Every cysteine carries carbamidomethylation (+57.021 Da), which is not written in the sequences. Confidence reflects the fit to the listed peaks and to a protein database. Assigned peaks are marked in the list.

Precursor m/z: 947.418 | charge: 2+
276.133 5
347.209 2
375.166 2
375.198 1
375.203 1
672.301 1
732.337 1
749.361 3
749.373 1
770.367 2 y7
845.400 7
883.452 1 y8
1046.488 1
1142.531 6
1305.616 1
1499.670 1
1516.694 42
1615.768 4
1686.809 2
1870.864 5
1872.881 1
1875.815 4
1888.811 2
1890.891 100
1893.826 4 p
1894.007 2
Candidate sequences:
#1 QLM(ox)DNDDYLSGNYTTK: 0.60
#2 something unlisted: 0.40
Observed mass: 1892.821 Da
Probable second peptide in the scan: GFAVPNYPAEPKNDDEK, 2+, precursor 945.95. Ions: b3 276.133, b4 375.203, b7 749.361, y7 845.400, b10 1046.488, y10 1142.531, y13 1516.694, y14 1615.768

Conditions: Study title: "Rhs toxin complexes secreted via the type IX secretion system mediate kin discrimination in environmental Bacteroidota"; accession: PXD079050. Species: Chryseobacterium nematophagum. Experimental condition: material: culture supernatant (secreted proteins); time: overnight culture; extract: TCA precipitation. Cleavage enzyme: trypsin. MS/MS acquired on timsTOF HT.